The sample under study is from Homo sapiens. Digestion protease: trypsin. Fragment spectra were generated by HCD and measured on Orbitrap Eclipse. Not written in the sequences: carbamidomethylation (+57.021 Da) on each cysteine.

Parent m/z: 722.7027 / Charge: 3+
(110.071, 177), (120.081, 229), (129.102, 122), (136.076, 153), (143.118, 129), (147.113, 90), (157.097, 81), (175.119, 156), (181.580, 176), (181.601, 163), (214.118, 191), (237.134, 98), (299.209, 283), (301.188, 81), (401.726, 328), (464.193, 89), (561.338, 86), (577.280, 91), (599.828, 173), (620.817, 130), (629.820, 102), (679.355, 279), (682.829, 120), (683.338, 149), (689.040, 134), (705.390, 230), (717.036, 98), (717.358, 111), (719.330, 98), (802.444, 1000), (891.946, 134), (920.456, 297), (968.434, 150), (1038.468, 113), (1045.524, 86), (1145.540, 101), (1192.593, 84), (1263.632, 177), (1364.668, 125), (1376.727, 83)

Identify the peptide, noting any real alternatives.
1. VGGIGPDGHIAFNEPGSSLVSR, 0.99

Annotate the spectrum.
H immonium 110.071 | F immonium 120.081 | a2 129.102 | b2 157.097 | y1 175.119 | b3 214.118 | y8(2+) 401.726 | y5 561.338 | b14(2+) 682.829 | y7 705.390 | p-NH3(3+) 717.036 | y8 802.444 | y17(2+) 891.946 | y18(2+) 920.456 | y10 1045.524 | y11 1192.593 | y12 1263.632 | b14 1364.668 | y13 1376.727

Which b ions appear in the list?
b2, b3 and b14.

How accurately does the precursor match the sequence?
Since the calculated m/z is 722.7028, the error works out to -0.1 ppm.